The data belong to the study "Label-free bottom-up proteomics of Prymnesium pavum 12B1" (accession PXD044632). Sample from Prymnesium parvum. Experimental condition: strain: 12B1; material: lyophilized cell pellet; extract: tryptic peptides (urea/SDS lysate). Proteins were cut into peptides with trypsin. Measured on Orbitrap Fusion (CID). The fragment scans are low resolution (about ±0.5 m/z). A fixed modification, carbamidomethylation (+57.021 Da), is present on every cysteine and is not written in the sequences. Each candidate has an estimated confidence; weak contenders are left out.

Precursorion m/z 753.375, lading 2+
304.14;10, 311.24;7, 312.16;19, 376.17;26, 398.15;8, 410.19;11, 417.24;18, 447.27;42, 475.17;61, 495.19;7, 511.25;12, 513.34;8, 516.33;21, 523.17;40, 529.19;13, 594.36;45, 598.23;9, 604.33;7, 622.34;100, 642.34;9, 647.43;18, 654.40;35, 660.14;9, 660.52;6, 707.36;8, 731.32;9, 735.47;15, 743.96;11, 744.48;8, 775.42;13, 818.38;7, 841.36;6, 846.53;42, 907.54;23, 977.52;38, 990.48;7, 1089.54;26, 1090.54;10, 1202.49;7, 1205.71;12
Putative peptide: TGAADLMAQMVIER [firm, 99%]
PTMs: none; Calculated monoisotopic mass: 1504.7378 Da; Share of listed intensity explained: 42%; Cleavages seen: 9 of 13; Order not shown by the fragments: T1-A4, E13-R14
Peaks accounted for:
ion	m/z
y2	304.14
y3	417.24
y4	516.33
y5	647.43
y6	775.42
y7	846.53
y8	977.52
y9	1090.54
y10	1205.71
b6	529.19
b8	731.32
b10	990.48
b11	1089.54
b12	1202.49
y10-H2O 2+	594.36
b5-H2O	398.15
b6-H2O	511.25
b7-H2O	642.34
b9-H2O	841.36
precursor-H2O 2+	744.48